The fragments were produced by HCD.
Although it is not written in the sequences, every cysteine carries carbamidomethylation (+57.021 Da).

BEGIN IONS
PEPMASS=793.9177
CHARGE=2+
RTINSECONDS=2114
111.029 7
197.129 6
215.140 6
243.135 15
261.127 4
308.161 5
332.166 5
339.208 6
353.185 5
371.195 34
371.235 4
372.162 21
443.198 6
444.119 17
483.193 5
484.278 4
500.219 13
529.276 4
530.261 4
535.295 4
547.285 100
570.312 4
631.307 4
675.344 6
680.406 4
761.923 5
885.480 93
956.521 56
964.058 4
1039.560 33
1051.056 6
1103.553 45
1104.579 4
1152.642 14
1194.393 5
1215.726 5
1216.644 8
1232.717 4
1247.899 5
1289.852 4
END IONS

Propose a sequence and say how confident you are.
LEQIM[Oxidation]APLQPSTSR
ID confidence: confident, 99%
Runners-up: none

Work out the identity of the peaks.
a2 215.140, b2 243.135, int IM[Oxidation] 261.127, int IM[Oxidation]A 332.166, b3-H2O 353.185, b3 371.195, b4 484.278, y5-H2O 529.276, y5-NH3 530.261, y5 547.285, b5 631.307, y6 675.344, p-CH4SO++ 761.923, y8 885.480, y9 956.521, y10-CH4SO 1039.560, y10 1103.553, y11-CH4SO 1152.642, y11 1216.644

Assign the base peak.
The identity of the m/z 547.285 peak is y5: the last 5 residues (PSTSR), charge 1+.

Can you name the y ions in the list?
y5, y6, y8, y9, y10 and y11.